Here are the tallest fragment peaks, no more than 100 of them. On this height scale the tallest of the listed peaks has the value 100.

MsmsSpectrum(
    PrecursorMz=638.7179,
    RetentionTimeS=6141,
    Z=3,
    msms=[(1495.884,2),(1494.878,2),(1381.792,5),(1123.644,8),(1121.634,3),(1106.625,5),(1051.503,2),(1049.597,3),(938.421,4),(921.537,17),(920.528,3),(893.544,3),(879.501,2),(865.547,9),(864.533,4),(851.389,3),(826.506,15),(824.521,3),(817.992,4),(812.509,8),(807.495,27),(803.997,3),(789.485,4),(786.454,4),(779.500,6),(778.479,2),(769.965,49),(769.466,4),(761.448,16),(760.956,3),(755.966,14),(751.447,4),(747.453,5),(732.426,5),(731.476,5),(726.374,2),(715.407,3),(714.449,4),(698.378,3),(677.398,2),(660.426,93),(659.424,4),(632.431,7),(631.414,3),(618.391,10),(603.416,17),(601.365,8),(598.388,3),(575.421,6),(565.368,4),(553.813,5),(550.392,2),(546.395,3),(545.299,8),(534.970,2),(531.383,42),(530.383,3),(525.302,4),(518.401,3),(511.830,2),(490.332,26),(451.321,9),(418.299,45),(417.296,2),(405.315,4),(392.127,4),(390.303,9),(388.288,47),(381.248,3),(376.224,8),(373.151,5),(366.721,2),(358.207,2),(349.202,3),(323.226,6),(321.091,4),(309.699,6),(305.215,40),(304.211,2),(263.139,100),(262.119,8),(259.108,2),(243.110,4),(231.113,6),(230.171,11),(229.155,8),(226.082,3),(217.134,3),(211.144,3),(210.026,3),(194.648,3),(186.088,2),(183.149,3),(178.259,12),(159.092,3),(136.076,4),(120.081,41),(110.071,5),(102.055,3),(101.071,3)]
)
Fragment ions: 263.14 = y2 | 376.22 = y3 | 865.55 = y5 | 418.30 = b1 | 531.38 = b2 | 660.43 = b3 | 807.50 = b4 | 921.54 = b5 | 1049.60 = b6 | 1106.63 = b7 | 769.97 = b8^2 | 826.51 = b9^2 | 789.49 = b4-H2O | 760.96 = b8-H2O^2 | 761.45 = b8-NH3^2 | 817.99 = b9-NH3^2 | 390.30 = a1 | 632.43 = a3 | 779.50 = a4 | 893.54 = a5 | 183.15 = LP-CO internal | 186.09 = QG internal | 211.14 = LP internal | 243.11 = NQ internal | 262.12 = FN internal | 490.33 = GK[TMTpro] internal | 518.40 = K[TMTpro]L-CO internal | 546.40 = K[TMTpro]L internal | 603.42 = GK[TMTpro]L internal | 618.39 = QGK[TMTpro] internal | 731.48 = QGK[TMTpro]L internal | 101.07 = Q immonium | 102.06 = E immonium | 120.08 = F immonium | 305.22 = cleaved tag
Candidate: [TMTpro]-LLEFNQGK[TMTpro]LPF
Estimated probability: 0.99
Mods: a TMTpro tag on the N-terminus and a TMTpro tag on K8 | Chemical formula: C79[13C]14H146N16[15N]4O22 | Monoisotopic mass: 1913.1272 Da | Error: +2.5 ppm | Explained intensity: 66% | Bond coverage: 9 of 10 | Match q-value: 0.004

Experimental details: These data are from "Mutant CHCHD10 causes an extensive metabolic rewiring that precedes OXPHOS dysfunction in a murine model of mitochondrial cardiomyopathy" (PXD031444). In terms of species, the sample is from Mus musculus. Heart tissue was minced, homogenized and lysed in 9 M urea, 50 mM Tris pH 8 with phosphatase and protease inhibitors. LC-MS/MS was run on an Orbitrap Fusion Lumos. Experimental condition: material: heart. Proteins were cut into peptides with trypsin. The peptide ions were fragmented by HCD; the mass spectrometer was Orbitrap Fusion Lumos.